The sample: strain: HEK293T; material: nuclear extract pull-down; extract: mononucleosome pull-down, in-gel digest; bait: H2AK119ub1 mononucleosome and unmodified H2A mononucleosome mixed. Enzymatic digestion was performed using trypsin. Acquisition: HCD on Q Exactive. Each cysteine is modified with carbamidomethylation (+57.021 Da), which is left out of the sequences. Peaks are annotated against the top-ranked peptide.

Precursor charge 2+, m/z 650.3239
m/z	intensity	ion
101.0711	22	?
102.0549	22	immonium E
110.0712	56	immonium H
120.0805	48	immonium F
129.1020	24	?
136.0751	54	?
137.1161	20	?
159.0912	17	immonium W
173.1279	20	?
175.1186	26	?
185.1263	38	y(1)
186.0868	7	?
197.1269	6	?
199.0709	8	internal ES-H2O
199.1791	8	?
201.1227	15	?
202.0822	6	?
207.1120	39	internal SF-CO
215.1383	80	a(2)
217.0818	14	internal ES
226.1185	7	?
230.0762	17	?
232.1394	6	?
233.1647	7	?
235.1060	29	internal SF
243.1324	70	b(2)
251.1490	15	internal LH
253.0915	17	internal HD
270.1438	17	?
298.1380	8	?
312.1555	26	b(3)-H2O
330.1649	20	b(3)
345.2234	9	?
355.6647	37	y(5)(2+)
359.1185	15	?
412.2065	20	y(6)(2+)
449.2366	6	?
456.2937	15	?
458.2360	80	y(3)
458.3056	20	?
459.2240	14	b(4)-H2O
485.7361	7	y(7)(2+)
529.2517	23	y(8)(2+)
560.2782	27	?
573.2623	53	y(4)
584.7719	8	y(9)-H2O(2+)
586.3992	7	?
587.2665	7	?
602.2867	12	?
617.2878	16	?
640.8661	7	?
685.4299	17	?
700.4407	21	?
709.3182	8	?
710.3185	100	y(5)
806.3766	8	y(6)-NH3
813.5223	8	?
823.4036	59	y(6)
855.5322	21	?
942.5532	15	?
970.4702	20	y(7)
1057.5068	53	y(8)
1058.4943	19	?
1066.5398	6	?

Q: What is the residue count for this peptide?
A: Peptide length = 10 residues.

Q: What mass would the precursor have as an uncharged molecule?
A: It comes to 1298.633 Da, via (m/z − 1.00728) × 2.

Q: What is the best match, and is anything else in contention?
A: {"LESFLHDSWR(+10)": "99%"}

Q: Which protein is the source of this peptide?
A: Ribosomal protein uL30-like (RPL7L1, Q6DKI1), residues 61 to 70.

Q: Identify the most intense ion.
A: m/z 710.3185 = y(5); the last 5 residues (HDSWR), charge 1+.

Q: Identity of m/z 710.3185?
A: The peak at m/z 710.3185 is assigned to y(5), which represents the last 5 residues (HDSWR), charge 1+.